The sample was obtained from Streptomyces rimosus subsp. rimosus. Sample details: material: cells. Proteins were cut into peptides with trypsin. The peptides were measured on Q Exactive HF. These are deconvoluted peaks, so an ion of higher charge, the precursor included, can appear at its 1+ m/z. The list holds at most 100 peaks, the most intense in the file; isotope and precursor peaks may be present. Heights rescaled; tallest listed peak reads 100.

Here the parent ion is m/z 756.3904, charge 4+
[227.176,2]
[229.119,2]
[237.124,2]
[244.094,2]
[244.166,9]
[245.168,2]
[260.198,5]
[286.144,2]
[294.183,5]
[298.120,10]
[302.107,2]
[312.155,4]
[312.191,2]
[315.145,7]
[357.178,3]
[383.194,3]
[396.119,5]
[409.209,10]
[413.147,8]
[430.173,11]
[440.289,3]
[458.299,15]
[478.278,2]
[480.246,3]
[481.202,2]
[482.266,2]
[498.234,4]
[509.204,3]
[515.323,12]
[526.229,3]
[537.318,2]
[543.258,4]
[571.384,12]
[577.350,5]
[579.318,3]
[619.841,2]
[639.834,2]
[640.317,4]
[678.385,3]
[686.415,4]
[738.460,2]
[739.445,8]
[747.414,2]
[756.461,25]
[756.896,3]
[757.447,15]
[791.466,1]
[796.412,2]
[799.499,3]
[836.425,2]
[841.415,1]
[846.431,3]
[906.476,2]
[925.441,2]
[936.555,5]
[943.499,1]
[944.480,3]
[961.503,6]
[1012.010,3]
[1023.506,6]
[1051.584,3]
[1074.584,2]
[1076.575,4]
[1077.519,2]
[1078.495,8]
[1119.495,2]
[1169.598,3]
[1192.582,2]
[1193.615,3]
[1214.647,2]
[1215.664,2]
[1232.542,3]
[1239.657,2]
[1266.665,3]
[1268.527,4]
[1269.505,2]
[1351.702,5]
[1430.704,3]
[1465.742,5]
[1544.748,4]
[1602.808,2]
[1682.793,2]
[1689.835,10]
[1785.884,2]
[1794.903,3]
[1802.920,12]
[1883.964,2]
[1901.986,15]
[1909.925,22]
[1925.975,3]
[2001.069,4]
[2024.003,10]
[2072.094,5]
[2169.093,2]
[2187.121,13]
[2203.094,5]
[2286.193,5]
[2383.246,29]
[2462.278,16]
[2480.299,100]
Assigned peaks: internal DL = 229.12, internal QD = 244.09, y_2 = 260.20, internal PPV = 294.18, b_2-NH3 = 298.12, internal PVD = 312.16, internal LPT = 312.19, b_2 = 315.15, internal QDL = 357.18, internal PVDA = 383.19, internal PPVD = 409.21, b_3-NH3 = 413.15, b_3 = 430.17, y_4-H2O = 440.29, y_4 = 458.30, internal PPVDA = 480.25, internal DHLD = 481.20, internal PVDAV = 482.27, b_4-NH3 = 526.23, b_4 = 543.26, y_5 = 571.38, internal PPVDAV = 579.32, b_5 = 640.32, y_6 = 686.42, y_7 = 799.50, b_7 = 836.43, y_8 = 936.56, y_9 = 1051.58, y_10 = 1214.65, y_11 = 1351.70, y_12 = 1465.74, y_13 = 1602.81, y_14 = 1689.84, y_15-NH3 = 1785.88, y_15 = 1802.92, y_16-H2O = 1883.96, y_16 = 1901.99, y_17 = 2001.07, y_18 = 2072.09, y_19-H2O = 2169.09, y_19 = 2187.12, y_20 = 2286.19, y_21 = 2383.25, y_22-H2O = 2462.28, y_22 = 2480.30
First choice: WQDLPPVDAVVISHNHYDHLDLPTLK 0.99
PTMs: none | Precursor error: -0.8 ppm | Backbone bonds with an ion: 22 of 25 | Order not shown by the fragments: W1-Q2, P23-T24, L25-K26